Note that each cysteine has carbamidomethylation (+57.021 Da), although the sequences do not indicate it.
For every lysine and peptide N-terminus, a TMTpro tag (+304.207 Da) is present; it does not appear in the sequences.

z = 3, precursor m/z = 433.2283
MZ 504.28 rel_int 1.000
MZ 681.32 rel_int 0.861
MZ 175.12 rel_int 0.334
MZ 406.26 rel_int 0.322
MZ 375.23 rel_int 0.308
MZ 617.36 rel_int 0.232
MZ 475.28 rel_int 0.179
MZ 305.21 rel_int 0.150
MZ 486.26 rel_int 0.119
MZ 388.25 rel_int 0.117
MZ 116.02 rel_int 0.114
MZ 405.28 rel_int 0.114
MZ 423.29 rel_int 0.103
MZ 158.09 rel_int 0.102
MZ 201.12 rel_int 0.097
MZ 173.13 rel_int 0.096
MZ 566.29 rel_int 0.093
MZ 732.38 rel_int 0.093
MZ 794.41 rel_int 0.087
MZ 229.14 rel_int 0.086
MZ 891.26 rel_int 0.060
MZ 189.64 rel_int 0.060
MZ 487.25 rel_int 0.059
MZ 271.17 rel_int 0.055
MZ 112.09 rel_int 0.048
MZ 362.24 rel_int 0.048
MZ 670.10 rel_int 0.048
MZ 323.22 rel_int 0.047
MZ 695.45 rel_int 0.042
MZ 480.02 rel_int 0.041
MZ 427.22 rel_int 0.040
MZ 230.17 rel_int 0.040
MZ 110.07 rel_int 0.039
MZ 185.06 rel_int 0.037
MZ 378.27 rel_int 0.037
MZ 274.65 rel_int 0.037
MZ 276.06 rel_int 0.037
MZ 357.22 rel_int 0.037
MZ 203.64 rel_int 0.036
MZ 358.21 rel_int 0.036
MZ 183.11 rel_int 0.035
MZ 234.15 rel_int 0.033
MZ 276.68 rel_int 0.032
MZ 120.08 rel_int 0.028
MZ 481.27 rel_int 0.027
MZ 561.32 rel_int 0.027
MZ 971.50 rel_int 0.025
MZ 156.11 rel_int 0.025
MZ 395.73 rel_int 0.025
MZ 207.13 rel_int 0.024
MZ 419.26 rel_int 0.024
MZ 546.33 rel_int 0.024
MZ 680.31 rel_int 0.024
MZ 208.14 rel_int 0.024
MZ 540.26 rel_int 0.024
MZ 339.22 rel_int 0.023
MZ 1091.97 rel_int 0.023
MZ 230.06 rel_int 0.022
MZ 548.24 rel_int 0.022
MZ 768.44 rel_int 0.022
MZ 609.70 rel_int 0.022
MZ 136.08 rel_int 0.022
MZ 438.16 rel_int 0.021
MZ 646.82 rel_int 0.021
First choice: TCDLESLR (0.99)
Chemical formula: C47[13C]7H93N13[15N]2O19S
Precursor error: -2.9 ppm
Matched intensity: 70%
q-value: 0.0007
From protein: Glial fibrillary acidic protein (GFAP, P14136)
Protein's organism: Homo sapiens
Neutral mass: 1296.663 Da
Peptide ends: one end was not made by the enzyme
Residues whose order the peaks leave open: S6-L7
Peak annotations: 504.28 [y(4)+]; 681.32 [b(3)+]; 175.12 [y(1)+]; 406.26 [b(1)+]; 375.23 [y(3)+]; 617.36 [y(5)+]; 305.21 [whole tag]; 486.26 [y(4)-H2O+]; 158.09 [y(1)-NH3+]; 201.12 [internal SL]; 173.13 [internal SL-CO]; 566.29 [b(2)+]; 732.38 [y(6)+]; 794.41 [b(4)+]; 487.25 [y(4)-NH3+]; 271.17 [y(2)-NH3+]; 112.09 [Imm-R-NH3]; 427.22 [p-H2O+++]; 378.27 [a(1)+]; 276.06 [internal CD]; 357.22 [y(3)-H2O+]; 358.21 [y(3)-NH3+]; 183.11 [internal SL-H2O]

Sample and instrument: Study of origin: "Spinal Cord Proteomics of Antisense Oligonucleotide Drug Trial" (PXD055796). The sample material stems from Homo sapiens. Conditions of this sample: run type: fraction series; material: spinal cord tissue; extract: high-pH reversed-phase peptide fraction; fraction: 49. Proteins were proteolysed with trypsin. The measurements used Orbitrap Astral as the mass spectrometer and HCD for fragmentation.